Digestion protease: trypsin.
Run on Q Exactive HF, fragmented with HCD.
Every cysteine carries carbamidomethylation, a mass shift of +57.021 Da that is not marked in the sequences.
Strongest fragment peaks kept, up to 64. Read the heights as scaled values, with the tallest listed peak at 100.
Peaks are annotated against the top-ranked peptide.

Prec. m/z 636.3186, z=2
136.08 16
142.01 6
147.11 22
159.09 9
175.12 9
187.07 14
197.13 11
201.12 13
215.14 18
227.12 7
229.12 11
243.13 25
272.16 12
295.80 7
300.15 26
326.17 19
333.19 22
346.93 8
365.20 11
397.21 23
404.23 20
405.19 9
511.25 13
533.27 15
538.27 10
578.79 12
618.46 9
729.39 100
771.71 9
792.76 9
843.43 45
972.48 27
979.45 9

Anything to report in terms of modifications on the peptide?
No.

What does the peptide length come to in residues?
It contains 11 residues.

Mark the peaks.
y1+ +K at 147.11, y2+ +W at 333.19, y3+ +A at 404.23, y4+ +E at 533.27, y6+ +PV at 729.39, y6++ at 365.20, y7+ +N at 843.43, y8+ +E at 972.48, b2+ +AD at 187.07, b3+ +L at 300.15, a3+ at 272.16, int(PV) at 197.13, int(DL-CO) at 201.12, int(LE-CO) at 215.14, int(DL) at 229.12, int(LE) at 243.13, int(PVE) at 326.17, int(PVEA) at 397.21, W immonium at 159.09

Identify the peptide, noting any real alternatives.
1. ADLENPVEAWK (prob. 99%)